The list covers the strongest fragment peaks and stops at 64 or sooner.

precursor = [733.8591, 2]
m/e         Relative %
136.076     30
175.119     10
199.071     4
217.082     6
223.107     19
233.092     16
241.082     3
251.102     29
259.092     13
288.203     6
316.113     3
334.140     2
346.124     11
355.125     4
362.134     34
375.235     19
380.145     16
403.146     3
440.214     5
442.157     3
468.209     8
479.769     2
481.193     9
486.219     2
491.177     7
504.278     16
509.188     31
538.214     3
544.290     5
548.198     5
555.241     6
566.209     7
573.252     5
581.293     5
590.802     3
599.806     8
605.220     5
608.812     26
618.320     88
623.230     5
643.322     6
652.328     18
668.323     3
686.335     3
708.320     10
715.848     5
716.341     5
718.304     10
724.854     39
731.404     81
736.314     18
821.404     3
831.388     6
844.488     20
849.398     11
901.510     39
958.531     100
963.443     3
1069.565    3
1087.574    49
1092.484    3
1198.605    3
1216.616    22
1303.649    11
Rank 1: YSEEGGLINESLR
Match confidence: confident
Close rivals: n/a
Chemical formula: C62H99N17O24; Precursor mass error: -0.8 ppm; Backbone bonds with an ion: 12 of 12; Neutral mass: 1465.704 Da
Interpreted peaks: 958.531 y9; 618.320 y5; 731.404 y6; 1087.574 y10; 724.854 parent-H2O^2+; 901.510 y8; 362.134 b3-H2O; 509.188 b4; 136.076 imm Y; 251.102 b2; 608.812 y11^2+; 1216.616 y11; 844.488 y7; 375.235 y3; 223.107 a2; 652.328 y12^2+; 736.314 b7; 380.145 b3; 504.278 y4; 233.092 b2-H2O; 259.092 int EE; 1303.649 y12; 849.398 b8; 346.124 int SEE; 718.304 b7-H2O; 708.320 a7; 175.119 y1; 481.193 a4; 599.806 y11-H2O^2+; 566.209 b5; 491.177 b4-H2O; 217.082 int SE; 643.322 y12-H2O^2+; 831.388 b8-H2O; 288.203 y2; 623.230 b6; 605.220 b6-H2O; 548.198 b5-H2O; 544.290 y10^2+; 199.071 int SE-H2O; 821.404 a8; 1092.484 b10; 241.082 int EE-H2O; 316.113 int EEG; 403.146 int SEEG; 538.214 a5; 1198.605 y11-H2O; 1069.565 y10-H2O; 963.443 b9; 479.769 y9^2+

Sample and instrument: Sample conditions: run type: standard. Fragmentation mode: HCD. Material: synthetic peptides.